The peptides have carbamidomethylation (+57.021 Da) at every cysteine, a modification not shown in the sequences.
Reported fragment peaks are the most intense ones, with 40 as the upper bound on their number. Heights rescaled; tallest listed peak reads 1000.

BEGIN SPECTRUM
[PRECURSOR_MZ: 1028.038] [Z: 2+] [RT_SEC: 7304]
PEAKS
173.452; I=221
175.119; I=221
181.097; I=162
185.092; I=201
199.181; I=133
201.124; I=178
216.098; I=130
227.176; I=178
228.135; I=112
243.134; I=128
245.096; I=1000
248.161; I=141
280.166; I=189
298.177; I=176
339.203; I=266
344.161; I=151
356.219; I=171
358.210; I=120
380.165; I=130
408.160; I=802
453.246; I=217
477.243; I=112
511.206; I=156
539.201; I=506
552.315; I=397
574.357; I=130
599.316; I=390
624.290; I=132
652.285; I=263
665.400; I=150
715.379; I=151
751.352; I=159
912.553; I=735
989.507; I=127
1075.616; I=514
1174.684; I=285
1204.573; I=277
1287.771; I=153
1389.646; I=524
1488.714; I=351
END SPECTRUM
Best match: DIPM(+15.99)YMIVYPLQNVITK isolated at M+1 (0.90)
Mods: oxidation on M4
Calculated mass: 2053.0628 Da
Explained intensity: 48%
Cleavages seen: 6 of 16
Explained peaks: internal PM(+15.99)Y 408.160, y8 912.553, y9 1075.616, internal PM(+15.99)YM 539.201, internal PLQNV 552.315, y10 1174.684, internal PLQ 339.203, internal PM(+15.99)YMI 652.285, internal PLQN 453.246, a2 201.124, a3 298.177, internal PM(+15.99)YMIV 751.352, y11 1287.771, internal PLQNVI 665.400, y2 248.161, y5 574.357

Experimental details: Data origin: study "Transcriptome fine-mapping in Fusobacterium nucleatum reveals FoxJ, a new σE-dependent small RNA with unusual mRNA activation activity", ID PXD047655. Species: Fusobacterium nucleatum subsp. nucleatum ATCC 23726. Sample conditions: strain: ATCC 23726; material: cells; genome: NZ_CP028109.1. Proteolysis: trypsin. Note that the data were acquired on Orbitrap Fusion with HCD fragmentation.